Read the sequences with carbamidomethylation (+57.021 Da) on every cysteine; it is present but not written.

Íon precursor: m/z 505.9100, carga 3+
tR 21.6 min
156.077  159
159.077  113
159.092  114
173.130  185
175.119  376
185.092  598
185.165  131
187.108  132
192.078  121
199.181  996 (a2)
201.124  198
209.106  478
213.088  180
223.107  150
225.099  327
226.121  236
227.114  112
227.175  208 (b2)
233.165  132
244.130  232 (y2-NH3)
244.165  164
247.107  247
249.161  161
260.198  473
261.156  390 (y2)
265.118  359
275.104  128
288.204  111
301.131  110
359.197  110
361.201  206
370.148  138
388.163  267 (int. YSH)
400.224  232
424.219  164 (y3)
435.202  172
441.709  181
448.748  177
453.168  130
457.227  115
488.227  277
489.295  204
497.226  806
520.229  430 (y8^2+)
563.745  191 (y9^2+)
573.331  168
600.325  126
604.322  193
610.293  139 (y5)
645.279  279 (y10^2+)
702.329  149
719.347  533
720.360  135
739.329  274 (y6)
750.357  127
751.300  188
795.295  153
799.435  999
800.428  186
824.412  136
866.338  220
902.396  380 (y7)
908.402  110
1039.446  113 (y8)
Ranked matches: {"LLYSHYEDAYNK": 0.99}
Modified residues: none
Molecular formula: C70H98N16O22
Theoretical neutral mass: 1514.7042 Da
Mass error: +2.6 ppm
Bond coverage: 8 of 11
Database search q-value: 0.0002
Measured neutral mass: 1514.708 Da

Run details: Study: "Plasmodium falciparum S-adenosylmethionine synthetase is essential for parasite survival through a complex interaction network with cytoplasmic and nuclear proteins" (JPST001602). Proteins were digested with trypsin. The data were collected using HCD fragmentation.